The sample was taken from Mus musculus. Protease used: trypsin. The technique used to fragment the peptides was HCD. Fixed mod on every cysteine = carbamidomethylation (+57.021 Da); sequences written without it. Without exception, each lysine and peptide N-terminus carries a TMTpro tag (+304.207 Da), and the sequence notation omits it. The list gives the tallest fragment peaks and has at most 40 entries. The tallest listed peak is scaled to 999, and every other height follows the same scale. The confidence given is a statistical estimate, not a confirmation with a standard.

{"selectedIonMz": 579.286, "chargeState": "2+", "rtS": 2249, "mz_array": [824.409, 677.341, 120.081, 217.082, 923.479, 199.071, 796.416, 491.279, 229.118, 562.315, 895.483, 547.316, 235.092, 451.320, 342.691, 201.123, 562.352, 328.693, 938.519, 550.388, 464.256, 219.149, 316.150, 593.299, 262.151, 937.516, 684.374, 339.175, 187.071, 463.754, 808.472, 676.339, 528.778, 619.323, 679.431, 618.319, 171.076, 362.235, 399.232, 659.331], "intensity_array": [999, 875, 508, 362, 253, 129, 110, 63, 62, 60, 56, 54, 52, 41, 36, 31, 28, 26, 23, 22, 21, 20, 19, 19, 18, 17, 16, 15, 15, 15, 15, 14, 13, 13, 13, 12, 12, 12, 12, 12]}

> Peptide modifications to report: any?
Modifications to report: none.

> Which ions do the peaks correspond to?
235.09 (y2) | 362.24 (b1) | 491.28 (b2) | 562.32 (b3) | 677.34 (b4) | 824.41 (b5) | 923.48 (b6) | 217.08 (y2-H2O) | 316.15 (y3-H2O) | 659.33 (b4-H2O) | 796.42 (a5) | 895.48 (a6) | 187.07 (internal-AD) | 201.12 (internal-VE-CO) | 229.12 (internal-VE) | 120.08 (immonium F)

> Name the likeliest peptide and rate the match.
GEADFVES
How sure: very strong, 99%
Not ruled out: none